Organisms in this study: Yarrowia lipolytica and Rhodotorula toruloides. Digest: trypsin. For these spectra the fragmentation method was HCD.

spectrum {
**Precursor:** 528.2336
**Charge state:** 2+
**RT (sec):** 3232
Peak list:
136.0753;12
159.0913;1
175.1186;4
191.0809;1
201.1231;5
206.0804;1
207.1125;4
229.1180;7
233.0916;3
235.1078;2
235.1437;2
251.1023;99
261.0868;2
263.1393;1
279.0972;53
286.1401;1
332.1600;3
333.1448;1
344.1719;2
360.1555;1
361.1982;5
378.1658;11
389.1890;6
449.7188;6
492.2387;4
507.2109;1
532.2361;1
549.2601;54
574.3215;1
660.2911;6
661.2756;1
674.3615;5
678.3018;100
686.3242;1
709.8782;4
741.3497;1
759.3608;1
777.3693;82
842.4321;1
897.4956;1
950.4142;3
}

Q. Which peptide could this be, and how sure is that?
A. DYVEGMWR (99%)

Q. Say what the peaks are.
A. 175.1186 = y1 | 361.1982 = y2 | 492.2387 = y3 | 549.2601 = y4 | 678.3018 = y5 | 777.3693 = y6 | 389.1890 = y6^2 | 279.0972 = b2 | 378.1658 = b3 | 507.2109 = b4 | 344.1719 = y2-NH3 | 532.2361 = y4-NH3 | 660.2911 = y5-H2O | 661.2756 = y5-NH3 | 759.3608 = y6-H2O | 261.0868 = b2-H2O | 360.1555 = b3-H2O | 251.1023 = a2 | 201.1231 = VE-CO internal | 229.1180 = VE internal | 235.1437 = YV-CO internal | 263.1393 = YV internal | 286.1401 = VEG internal | 136.0753 = Y immonium | 159.0913 = W immonium

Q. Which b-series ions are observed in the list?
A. b2, b3 and b4.

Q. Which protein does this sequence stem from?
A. GDP-mannose 4,6-dehydratase (Rt10032_c13g5010, A0A511KKU5, Rhodotorula toruloides), residues 286 to 293; it is shared, with other genes numbering 6.